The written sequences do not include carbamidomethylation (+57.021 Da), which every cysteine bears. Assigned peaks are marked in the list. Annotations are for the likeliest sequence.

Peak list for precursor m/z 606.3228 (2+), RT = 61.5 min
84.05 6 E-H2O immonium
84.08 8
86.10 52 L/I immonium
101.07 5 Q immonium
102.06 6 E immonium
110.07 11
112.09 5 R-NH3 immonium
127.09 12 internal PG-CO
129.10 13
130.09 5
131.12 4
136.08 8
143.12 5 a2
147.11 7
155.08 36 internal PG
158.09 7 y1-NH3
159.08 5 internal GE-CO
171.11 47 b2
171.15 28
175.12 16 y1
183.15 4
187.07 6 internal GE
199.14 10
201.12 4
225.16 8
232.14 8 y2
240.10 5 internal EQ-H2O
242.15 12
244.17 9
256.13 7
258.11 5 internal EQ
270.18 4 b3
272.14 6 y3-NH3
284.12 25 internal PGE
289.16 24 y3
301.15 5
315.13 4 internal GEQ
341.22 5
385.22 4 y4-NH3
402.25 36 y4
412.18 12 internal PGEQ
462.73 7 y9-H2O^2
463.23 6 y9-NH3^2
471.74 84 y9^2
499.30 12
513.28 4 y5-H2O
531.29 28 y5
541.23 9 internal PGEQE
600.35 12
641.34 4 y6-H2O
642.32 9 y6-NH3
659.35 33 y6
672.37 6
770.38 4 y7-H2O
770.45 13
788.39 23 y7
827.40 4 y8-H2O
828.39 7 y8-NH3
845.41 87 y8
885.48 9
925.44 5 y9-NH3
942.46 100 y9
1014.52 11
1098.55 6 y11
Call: IGVPGEQELGGR
Assignment confidence: 0.65
Runners-up: LGVPGEQELGGR [0.35]
The I/L forms fit the peaks equally well.
Neutral mass: 1210.631 Da

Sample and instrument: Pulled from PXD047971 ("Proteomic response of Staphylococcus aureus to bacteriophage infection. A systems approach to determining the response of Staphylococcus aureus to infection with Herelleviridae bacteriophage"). Species of origin: Staphylococcus aureus. The sample: strain: SA191REV (sequence type 239); material: cells; medium: LB. Proteins were proteolysed with trypsin. The mass spectrometer was Q Exactive HF.